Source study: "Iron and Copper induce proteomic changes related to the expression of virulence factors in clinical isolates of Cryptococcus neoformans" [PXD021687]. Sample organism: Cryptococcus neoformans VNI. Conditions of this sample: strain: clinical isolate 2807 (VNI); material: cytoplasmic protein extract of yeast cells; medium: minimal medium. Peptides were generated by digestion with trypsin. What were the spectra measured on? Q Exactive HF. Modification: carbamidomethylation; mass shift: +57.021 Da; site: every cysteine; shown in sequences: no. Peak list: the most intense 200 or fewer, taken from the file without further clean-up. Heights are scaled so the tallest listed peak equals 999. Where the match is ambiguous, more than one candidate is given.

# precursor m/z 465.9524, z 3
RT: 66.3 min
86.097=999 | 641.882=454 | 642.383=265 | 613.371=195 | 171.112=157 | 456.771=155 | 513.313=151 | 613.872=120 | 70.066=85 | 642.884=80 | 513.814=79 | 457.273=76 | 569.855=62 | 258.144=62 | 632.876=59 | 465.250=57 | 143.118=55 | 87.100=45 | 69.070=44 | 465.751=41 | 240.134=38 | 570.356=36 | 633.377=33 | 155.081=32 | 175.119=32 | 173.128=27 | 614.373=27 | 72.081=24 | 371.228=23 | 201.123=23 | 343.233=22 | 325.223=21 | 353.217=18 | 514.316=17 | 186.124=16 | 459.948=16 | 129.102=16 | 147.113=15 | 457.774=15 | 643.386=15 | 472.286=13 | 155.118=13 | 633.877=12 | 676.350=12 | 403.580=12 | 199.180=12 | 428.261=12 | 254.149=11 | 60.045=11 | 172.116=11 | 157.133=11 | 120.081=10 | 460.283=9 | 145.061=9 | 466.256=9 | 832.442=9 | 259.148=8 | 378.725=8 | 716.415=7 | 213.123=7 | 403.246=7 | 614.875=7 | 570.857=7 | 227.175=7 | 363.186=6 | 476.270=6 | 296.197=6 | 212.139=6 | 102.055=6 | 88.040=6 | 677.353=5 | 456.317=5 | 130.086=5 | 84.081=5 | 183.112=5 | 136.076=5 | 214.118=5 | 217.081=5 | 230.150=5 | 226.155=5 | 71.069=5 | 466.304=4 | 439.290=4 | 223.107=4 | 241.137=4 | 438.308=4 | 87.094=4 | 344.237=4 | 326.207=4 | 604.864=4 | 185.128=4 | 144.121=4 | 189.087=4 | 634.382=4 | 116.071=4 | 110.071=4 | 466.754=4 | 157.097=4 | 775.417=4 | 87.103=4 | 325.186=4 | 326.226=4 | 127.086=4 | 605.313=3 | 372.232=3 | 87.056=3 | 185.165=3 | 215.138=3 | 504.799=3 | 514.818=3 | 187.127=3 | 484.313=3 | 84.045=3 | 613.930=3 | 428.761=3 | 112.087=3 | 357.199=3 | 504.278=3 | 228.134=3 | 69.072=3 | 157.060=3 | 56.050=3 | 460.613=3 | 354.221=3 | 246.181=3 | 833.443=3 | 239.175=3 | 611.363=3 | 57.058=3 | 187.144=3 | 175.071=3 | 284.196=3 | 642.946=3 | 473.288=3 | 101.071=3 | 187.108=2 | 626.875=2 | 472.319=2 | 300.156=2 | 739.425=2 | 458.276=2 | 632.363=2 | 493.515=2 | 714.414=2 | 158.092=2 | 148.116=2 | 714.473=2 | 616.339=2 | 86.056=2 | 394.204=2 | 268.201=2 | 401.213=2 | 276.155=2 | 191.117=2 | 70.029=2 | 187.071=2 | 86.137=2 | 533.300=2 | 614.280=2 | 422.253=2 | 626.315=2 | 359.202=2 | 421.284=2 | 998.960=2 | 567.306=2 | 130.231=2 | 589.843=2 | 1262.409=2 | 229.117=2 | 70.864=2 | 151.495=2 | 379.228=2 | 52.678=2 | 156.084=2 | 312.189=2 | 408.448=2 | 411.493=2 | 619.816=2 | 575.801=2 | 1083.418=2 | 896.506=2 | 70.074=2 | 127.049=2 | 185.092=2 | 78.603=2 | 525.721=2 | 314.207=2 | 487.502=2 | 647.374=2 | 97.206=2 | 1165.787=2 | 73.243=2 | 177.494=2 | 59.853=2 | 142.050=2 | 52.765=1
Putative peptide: IGSLLGVQRPSLR
Conf.: 0.99
Mods: none | Elemental formula: C61H110N20O17 | Calculated mass: 1394.8358 Da | Intensity explained: 85% | Bond coverage: 9 of 12 | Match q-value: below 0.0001 | Organism: Cryptococcus neoformans | Neutral mass: 1394.835 Da
Fragment ions: 175.119 -> y1, 472.286 -> y4, 378.725 -> y6(2+), 428.261 -> y7(2+), 456.771 -> y8(2+), 513.313 -> y9(2+), 569.855 -> y10(2+), 613.371 -> y11(2+), 641.882 -> y12(2+), 171.112 -> b2, 258.144 -> b3, 371.228 -> b4, 484.313 -> b5, 611.363 -> b12(2+), 158.092 -> y1-NH3, 228.134 -> y4-NH3(2+), 739.425 -> y6-NH3, 504.799 -> y9-NH3(2+), 604.864 -> y11-NH3(2+), 632.876 -> y12-H2O(2+), 240.134 -> b3-H2O, 353.217 -> b4-H2O, 143.118 -> a2, 230.150 -> a3, 343.233 -> a4, 456.317 -> a5, 459.948 -> p-H2O(3+), 127.049 -> internal-GS-H2O, 129.102 -> internal-GV-CO, 145.061 -> internal-GS, 157.097 -> internal-GV, 173.128 -> internal-SL-CO, 183.112 -> internal-SL-H2O, 185.092 -> internal-PS, 199.180 -> internal-LL-CO, 201.123 -> internal-SL, 227.175 -> internal-LL, 284.196 -> internal-LLG, 296.197 -> internal-SLL-H2O, 314.207 -> internal-SLL, 60.045 -> immonium S, 70.066 -> immonium P, 72.081 -> immonium V, 84.045 -> immonium Q-NH3, 86.097 -> immonium L/I, 101.071 -> immonium Q, 112.087 -> immonium R-NH3, 71.069 -> immonium P iso1, 144.121 -> a2 iso1, 172.116 -> b2 iso1, 241.137 -> b3-H2O iso1, 259.148 -> b3 iso1, 344.237 -> a4 iso1, 354.221 -> b4-H2O iso1, 372.232 -> b4 iso1, 379.228 -> y6(2+) iso1, 428.761 -> y7(2+) iso1, 457.273 -> y8(2+) iso1, 457.774 -> y8(2+) iso2, 458.276 -> y8(2+) iso3, 460.283 -> p-H2O(3+) iso1, 460.613 -> p-H2O(3+) iso2, 473.288 -> y4 iso1, 513.814 -> y9(2+) iso1, 514.316 -> y9(2+) iso2, 514.818 -> y9(2+) iso3, 570.356 -> y10(2+) iso1, 570.857 -> y10(2+) iso2, 613.872 -> y11(2+) iso1, 614.373 -> y11(2+) iso2, 614.875 -> y11(2+) iso3, 633.377 -> y12-H2O(2+) iso1, 633.877 -> y12-H2O(2+) iso2, 634.382 -> y12-H2O(2+) iso3, 642.383 -> y12(2+) iso1, 642.884 -> y12(2+) iso2, 643.386 -> y12(2+) iso3